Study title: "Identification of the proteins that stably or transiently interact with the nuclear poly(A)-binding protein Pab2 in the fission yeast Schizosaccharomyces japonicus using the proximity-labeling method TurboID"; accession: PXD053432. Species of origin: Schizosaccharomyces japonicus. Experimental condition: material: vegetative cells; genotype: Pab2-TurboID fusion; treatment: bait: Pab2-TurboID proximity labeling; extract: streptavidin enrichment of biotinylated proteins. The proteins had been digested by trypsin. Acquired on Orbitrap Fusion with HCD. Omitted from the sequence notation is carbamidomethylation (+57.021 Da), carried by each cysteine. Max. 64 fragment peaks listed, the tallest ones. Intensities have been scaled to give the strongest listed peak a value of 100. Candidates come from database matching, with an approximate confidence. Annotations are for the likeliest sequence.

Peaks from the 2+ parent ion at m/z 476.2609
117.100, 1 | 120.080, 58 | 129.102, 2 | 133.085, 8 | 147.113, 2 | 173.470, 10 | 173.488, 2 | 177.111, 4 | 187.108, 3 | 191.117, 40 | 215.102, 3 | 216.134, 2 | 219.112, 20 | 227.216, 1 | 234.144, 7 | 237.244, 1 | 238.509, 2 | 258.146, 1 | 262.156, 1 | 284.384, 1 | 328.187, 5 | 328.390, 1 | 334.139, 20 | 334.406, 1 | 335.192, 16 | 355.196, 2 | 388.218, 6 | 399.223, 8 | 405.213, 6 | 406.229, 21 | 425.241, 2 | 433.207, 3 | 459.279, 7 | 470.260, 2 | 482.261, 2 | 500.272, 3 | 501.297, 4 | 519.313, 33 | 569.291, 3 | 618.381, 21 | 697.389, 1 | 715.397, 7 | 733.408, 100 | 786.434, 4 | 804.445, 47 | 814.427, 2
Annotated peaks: 120.080 imm F | 129.102 y1-H2O | 147.113 y1 | 187.108 int DV-CO | 191.117 a2 | 215.102 int DV | 216.134 y2-H2O | 219.112 b2 | 234.144 y2 | 328.187 int DVI | 334.139 b3 | 335.192 y3 | 388.218 y4-H2O | 399.223 int ADVI | 405.213 a4 | 406.229 y4 | 433.207 b4 | 501.297 y5-H2O | 519.313 y5 | 618.381 y6 | 715.397 y7-H2O | 733.408 y7 | 786.434 y8-H2O | 804.445 y8
Candidate: FADVIATSK
ID confidence: high, 99%
Modifications: none
Calculated mass: 950.5073 Da
Precursor mass error: -0.1 ppm
Intensity explained: 88%
Bond coverage: 8 of 8
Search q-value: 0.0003
Taxon: Schizosaccharomyces japonicus
Precursor neutral mass: 950.507 Da
Order taken from the database: none